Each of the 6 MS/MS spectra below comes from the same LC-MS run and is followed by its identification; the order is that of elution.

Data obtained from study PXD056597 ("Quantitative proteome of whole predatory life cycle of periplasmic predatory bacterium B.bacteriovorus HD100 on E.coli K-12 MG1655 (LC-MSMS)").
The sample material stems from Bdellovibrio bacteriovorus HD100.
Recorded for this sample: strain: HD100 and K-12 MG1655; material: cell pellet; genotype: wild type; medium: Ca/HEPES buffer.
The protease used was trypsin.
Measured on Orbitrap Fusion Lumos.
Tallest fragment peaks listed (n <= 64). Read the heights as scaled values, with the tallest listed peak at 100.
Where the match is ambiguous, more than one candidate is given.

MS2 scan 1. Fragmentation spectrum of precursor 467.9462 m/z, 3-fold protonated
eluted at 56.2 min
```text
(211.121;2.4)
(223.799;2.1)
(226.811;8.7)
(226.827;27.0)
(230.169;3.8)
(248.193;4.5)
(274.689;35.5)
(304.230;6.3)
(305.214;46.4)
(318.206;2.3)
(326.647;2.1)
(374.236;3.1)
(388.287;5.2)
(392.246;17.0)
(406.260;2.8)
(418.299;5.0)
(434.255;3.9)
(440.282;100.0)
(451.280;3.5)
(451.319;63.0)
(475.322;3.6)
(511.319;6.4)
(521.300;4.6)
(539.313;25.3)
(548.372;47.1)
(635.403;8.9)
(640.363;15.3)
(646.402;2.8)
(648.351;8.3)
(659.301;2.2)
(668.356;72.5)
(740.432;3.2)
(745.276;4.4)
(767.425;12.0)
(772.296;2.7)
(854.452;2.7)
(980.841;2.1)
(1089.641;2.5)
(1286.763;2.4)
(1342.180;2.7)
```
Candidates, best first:
1. (tmtpro)-LEYGSPK(tmtpro) (prob. 90%)
Formula: C52[13C]14H106N10[15N]4O18; Observed mass: 1400.817 Da; Order taken from the database: E2-G4
Peak assignments: y_2^2 at 274.689; tag ion at 305.214; y_3^2 at 318.206; b_1 at 418.299; y_1 at 451.319; y_2 at 548.372; y_3 at 635.403; b_4 at 767.425; b_5 at 854.452

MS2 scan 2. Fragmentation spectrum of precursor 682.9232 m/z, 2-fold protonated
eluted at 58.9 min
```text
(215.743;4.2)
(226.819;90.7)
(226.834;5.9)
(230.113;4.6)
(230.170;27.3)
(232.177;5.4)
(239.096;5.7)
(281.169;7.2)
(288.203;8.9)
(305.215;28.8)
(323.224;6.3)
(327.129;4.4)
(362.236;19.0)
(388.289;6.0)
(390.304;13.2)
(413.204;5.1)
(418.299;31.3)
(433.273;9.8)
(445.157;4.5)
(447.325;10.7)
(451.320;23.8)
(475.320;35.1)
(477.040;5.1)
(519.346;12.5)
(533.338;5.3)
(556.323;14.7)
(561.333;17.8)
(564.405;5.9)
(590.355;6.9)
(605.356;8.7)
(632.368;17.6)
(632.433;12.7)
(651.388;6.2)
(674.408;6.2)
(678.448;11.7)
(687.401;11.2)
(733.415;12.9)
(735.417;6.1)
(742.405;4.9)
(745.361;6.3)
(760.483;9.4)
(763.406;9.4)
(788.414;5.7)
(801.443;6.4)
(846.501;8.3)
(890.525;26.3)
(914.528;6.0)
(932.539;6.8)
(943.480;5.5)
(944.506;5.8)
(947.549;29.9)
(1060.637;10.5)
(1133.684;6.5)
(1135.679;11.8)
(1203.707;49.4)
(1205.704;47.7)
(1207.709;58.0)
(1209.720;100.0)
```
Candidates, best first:
1. (tmtpro)-GLPDNLK(tmtpro) (prob. 95%)
Formula: C49[13C]14H107N11[15N]4O17; Observed mass: 1363.832 Da; Order taken from the database: P3-D4
Peak assignments: tag ion at 305.215; b_1 at 362.236; a_2 at 447.325; y_1 at 451.320; b_2 at 475.320; y_2 at 564.405; prec-NH3^2 at 674.408; y_3 at 678.448; b_4 at 687.401; b_5 at 801.443; y_5 at 890.525; b_6 at 914.528

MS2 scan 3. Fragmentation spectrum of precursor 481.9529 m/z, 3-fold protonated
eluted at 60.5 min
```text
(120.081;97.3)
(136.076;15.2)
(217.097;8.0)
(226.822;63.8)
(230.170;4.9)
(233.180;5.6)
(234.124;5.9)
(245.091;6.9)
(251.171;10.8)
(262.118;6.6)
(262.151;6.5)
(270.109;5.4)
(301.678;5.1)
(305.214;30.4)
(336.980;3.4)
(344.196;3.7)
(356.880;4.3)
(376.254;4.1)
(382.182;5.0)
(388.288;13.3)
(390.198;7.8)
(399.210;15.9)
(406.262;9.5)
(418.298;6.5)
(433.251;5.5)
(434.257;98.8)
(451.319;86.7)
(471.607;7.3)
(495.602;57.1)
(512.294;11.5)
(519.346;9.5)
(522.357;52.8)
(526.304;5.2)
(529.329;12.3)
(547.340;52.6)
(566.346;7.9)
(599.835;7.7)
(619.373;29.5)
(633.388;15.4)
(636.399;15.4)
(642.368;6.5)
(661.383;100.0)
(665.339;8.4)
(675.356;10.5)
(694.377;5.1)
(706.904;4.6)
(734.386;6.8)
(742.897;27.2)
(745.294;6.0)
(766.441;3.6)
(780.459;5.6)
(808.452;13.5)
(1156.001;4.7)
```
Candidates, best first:
1. (tmtpro)-ELNFNAK(tmtpro) (prob. 98%)
Formula: C53[13C]14H108N12[15N]4O18; Observed mass: 1442.837 Da; Order taken from the database: none
Peak assignments: Imm-F at 120.081; int. NF-CO at 234.124; int. NF at 262.118; tag ion at 305.214; a_1 at 406.262; b_1 at 434.257; y_1 at 451.319; a_2 at 519.346; y_2 at 522.357; b_2-H2O at 529.329; b_2 at 547.340; y_3-NH3 at 619.373; a_3 at 633.388; y_3 at 636.399; b_3 at 661.383; y_4-NH3 at 766.441; a_4 at 780.459; b_4 at 808.452

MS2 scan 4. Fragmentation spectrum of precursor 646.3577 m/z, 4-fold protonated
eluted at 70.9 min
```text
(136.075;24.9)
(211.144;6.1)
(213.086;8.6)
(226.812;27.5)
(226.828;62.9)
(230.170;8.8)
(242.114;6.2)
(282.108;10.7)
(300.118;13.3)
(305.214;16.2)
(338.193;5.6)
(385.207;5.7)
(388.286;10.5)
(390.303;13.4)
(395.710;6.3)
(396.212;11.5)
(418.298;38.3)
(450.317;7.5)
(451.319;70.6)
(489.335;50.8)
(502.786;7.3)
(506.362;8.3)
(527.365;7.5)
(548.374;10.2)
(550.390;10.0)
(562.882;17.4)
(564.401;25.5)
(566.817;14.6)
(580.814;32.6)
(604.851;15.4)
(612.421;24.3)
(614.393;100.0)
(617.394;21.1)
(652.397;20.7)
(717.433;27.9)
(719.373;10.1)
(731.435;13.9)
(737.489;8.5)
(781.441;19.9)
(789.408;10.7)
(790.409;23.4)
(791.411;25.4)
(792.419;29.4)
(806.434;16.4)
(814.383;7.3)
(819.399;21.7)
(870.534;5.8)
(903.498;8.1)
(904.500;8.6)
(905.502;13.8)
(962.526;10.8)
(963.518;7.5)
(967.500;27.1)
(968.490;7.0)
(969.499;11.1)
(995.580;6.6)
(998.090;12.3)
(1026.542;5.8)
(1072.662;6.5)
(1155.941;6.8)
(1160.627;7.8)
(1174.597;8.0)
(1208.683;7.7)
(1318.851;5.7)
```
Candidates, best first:
1. (tmtpro)-LAQNSGSPDSIPGSFQQIK(tmtpro) (prob. 99%)
Formula: C101[13C]14H186N26[15N]4O36; Observed mass: 2581.402 Da; Order taken from the database: S5-S7, P8-D9, S10-I11, P12-Q17
Peak assignments: int. GSP at 242.114; int. SPD-H2O at 282.108; int. SPD at 300.118; tag ion at 305.214; a_1 at 390.303; b_1 at 418.298; y_1 at 451.319; b_2 at 489.335; y_2 at 564.401; y_8^2 at 604.851; b_3 at 617.394; b_4 at 731.435; b_7 at 962.526; b_9 at 1174.597; y_8 at 1208.683

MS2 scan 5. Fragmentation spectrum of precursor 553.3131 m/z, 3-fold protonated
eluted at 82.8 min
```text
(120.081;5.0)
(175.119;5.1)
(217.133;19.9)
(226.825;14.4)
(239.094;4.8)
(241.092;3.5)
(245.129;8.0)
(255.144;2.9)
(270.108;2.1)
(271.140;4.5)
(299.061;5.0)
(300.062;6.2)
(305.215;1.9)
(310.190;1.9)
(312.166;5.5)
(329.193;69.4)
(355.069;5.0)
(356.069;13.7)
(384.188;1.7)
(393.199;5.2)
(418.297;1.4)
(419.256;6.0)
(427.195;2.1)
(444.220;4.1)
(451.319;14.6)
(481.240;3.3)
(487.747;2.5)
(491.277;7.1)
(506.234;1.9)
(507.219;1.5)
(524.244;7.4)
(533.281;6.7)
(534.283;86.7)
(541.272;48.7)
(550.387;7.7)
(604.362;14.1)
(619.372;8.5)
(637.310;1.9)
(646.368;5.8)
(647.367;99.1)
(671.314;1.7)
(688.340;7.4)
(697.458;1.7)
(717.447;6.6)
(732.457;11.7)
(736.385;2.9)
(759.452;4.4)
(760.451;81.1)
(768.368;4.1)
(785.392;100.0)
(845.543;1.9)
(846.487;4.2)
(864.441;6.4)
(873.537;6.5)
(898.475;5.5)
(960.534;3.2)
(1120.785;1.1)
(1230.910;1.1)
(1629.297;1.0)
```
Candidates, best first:
1. (tmtpro)-NDLLIPFPDGPR (prob. 99%)
Formula: C70[13C]7H121N17[15N]2O21; Observed mass: 1656.917 Da; Order taken from the database: G10-P11
Peak assignments: Imm-F at 120.081; y_1 at 175.119; int. PF-CO at 217.133; int. PF at 245.129; y_2-NH3 at 255.144; int. PDG at 270.108; y_5^2 at 271.140; tag ion at 305.215; y_3-NH3 at 312.166; y_3 at 329.193; y_7^2 at 393.199; b_1 at 419.256; y_4-NH3 at 427.195; y_4 at 444.220; y_5-NH3 at 524.244; b_2 at 534.283; y_5 at 541.272; a_3 at 619.372; b_3 at 647.367; y_6-NH3 at 671.314; y_6 at 688.340; a_4 at 732.457; b_4 at 760.451; y_7-NH3 at 768.368; y_7 at 785.392; a_5 at 845.543; b_5 at 873.537; y_8 at 898.475
Another precursor seems to contribute: (tmtpro)-DALLENFVK(tmtpro), charge 3, m/z 553.00; its peaks: y_1 at 451.319; b_2 at 491.277; y_2 at 550.387; b_3 at 604.362; y_3 at 697.458; b_4 at 717.447; b_5 at 846.487; b_6 at 960.534

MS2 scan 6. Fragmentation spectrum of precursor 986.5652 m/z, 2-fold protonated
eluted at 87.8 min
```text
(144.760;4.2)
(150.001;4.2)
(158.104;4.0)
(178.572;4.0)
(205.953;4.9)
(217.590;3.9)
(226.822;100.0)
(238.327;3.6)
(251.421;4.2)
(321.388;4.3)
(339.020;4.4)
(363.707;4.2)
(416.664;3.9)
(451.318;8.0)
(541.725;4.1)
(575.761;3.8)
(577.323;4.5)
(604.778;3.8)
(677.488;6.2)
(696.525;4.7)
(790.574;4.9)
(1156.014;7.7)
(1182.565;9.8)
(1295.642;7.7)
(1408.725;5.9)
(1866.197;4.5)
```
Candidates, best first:
1. (tmtpro)-ANSLDFDDLLLK(tmtpro) (prob. 90%)
Formula: C77[13C]14H148N16[15N]4O27; Observed mass: 1971.116 Da; Order taken from the database: A1-S3, L4-D8
Peak assignments: y_1 at 451.318; b_3 at 577.323; y_3 at 677.488; y_4 at 790.574; b_8 at 1182.565; b_9 at 1295.642; b_10 at 1408.725